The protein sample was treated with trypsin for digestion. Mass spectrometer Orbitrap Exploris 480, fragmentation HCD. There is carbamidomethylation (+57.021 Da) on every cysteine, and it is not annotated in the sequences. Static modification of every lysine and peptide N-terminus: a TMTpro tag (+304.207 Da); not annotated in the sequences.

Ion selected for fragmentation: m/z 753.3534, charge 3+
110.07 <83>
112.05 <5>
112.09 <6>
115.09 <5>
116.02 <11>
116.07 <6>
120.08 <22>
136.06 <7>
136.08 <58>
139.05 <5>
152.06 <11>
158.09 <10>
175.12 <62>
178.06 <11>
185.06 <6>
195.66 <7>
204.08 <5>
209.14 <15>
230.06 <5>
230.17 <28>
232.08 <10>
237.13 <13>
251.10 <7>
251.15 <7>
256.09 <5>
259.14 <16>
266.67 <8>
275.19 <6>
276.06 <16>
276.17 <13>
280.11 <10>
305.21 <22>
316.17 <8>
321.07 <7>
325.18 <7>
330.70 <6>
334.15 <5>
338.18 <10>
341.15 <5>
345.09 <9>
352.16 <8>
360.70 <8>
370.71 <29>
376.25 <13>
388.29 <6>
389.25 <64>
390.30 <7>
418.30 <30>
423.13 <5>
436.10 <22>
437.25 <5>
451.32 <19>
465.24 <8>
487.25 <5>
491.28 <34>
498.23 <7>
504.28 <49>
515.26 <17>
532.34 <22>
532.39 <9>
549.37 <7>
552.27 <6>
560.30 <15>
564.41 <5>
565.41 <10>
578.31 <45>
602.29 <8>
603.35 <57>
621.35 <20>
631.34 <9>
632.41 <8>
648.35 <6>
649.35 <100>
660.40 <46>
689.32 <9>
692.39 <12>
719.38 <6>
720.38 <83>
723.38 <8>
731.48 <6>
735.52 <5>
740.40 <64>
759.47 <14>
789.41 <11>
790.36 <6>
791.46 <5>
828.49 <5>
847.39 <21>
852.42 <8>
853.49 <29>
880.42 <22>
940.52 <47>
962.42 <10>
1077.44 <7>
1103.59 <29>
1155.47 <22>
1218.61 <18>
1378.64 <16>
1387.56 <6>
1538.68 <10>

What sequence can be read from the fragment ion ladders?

Precursor m/z = 753.3534, charge = 3+, neutral mass = 2257.038 Da.

Reading from the C-terminal end, the y series starts at water plus a proton (19.018):
y1 175.12: +156.10 = R
y2 276.17: +101.05 = T
y3 389.25: +113.08 = L/I
y4 504.28: +115.03 = D
y5 603.35: +99.07 = V
y6 740.40: +137.05 = H
y7 853.49: +113.09 = L/I
y8 940.52: +87.03 = S
y9 1103.59: +163.07 = Y
y10 1218.61: +115.02 = D
y11 1378.64: +160.03 = C(+57.02)
y12 1538.68: +160.04 = C(+57.02)
Delta (MH+ - last y): 719.37 = an unread stretch

b series from the N-terminal end, starting value H+ (1.007):
b1 376.25: +375.24 = A with the terminal +304.21
b2 491.28: +115.03 = D
b3 578.31: +87.03 = S
b4 649.35: +71.04 = A
b5 720.38: +71.03 = A
b6 880.42: +160.04 = C(+57.02)
b8 1155.47: +275.05 = a gap consistent with C(+57.02) + D

The matched peptide reads ADSAACCDYSLHVDITR and has a calculated mass of 2257.043 Da. Caveat: nothing in these steps tells L from I.

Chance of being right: 99%
Peak assignments:
immonium H 110.07
immonium R-NH3 112.09
immonium Y 136.08
y1-NH3 158.09
y1 175.12
internal AC-CO 204.08
internal HV-CO 209.14
internal AC 232.08
internal HV 237.13
internal YS 251.10
internal LH 251.15
y2-NH3 259.14
internal CD 276.06
y2 276.17
whole tag 305.21
internal CC 321.07
internal SLH 338.18
internal HVD 352.16
y6++ 370.71
b1 376.25
y3 389.25
internal CCD 436.10
internal SLHV 437.25
internal LHVD 465.24
y4-NH3 487.25
b2 491.28
y4 504.28
b3-H2O 560.30
b3 578.31
y5 603.35
a4 621.35
b4-H2O 631.34
b4 649.35
a5 692.39
b5 720.38
y6-NH3 723.38
y6 740.40
a6 852.42
y7 853.49
b6 880.42
y8 940.52
y9 1103.59
b8 1155.47
y10 1218.61
y11 1378.64
b10-H2O 1387.56
y12 1538.68